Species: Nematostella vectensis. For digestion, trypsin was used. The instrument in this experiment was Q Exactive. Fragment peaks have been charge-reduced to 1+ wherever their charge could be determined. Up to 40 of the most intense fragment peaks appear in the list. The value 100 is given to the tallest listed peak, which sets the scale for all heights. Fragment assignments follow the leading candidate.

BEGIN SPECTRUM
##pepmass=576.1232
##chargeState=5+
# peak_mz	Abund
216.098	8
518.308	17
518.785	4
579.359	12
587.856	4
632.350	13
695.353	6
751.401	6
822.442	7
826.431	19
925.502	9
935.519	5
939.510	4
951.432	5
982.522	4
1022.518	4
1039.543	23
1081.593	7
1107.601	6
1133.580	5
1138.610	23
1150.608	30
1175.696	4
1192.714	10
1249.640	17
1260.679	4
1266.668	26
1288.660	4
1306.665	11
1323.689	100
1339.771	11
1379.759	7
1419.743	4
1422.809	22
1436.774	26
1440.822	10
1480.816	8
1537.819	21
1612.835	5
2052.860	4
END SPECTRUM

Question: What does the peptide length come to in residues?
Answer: Residues: 25.

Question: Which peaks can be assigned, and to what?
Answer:
mz,ion
518.308,y4
632.350,y5
826.431,y6
925.502,y7
1039.543,y8
1138.610,y9
1266.668,y10
1323.689,y11
1436.774,y12
1537.819,y13
579.359,b5
1192.714,b11
1339.771,b12
1440.822,b13
1022.518,y8-17
1249.640,y10-17
1306.665,y11-17
1419.743,y12-17
1379.759,y24-17^2
1422.809,b13-18

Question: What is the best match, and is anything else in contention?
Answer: TKLHVKPSISTFTLGQVNVH[Carbamidomethyl]NPFVR (prob. 0.90)

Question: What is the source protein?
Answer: Vitellogenin (NEMVEDRAFT_v1g205229, A7S177), residues 954 to 978.

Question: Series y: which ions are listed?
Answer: y4, y5, y6, y7, y8, y9, y10, y11, y12 and y13.

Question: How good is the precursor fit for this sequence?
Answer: theoretical_mz=576.1237; error=-0.9 ppm.

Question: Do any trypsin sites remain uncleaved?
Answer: 1, on the C-terminal side of K2.